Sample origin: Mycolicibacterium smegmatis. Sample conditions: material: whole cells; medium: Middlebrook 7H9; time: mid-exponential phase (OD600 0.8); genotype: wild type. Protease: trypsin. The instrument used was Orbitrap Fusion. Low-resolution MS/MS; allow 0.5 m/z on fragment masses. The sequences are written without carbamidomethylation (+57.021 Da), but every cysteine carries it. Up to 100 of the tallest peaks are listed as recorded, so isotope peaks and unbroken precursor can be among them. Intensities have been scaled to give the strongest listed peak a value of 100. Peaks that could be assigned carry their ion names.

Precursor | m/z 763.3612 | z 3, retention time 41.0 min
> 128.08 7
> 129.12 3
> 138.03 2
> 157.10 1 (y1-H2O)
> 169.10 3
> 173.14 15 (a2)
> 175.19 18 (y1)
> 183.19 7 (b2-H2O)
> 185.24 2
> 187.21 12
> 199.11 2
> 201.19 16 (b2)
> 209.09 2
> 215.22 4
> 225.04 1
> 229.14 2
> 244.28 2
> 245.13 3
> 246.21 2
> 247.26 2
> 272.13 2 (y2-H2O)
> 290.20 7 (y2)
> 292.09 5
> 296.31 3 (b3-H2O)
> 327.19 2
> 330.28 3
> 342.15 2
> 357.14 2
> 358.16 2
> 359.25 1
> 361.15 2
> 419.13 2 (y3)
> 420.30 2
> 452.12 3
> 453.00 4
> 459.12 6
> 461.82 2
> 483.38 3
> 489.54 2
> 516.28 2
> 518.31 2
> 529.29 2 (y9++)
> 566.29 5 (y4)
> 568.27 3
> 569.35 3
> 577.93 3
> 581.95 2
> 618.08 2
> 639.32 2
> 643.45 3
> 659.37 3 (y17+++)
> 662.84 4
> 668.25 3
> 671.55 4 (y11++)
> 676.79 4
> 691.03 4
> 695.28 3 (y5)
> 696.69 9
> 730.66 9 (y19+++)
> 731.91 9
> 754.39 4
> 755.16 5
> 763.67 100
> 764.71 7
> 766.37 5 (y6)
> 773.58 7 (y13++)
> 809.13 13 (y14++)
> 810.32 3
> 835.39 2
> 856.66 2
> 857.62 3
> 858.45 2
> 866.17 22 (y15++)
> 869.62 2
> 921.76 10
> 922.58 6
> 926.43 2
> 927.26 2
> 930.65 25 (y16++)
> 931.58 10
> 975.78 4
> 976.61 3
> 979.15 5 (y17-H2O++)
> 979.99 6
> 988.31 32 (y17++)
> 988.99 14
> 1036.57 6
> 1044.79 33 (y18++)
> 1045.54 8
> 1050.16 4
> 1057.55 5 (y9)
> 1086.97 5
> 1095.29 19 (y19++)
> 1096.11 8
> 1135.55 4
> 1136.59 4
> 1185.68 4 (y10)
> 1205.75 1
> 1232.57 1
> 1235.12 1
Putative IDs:
1. VTLDENAGFRQPGHAEFEDR, very strong, 99%
Elemental formula: C98H146N30O34 | Intensity explained: 42% | Source protein: Succinate--CoA ligase [ADP-forming] subunit beta (sucC, A0R3M4) | Neutral mass: 2287.062 Da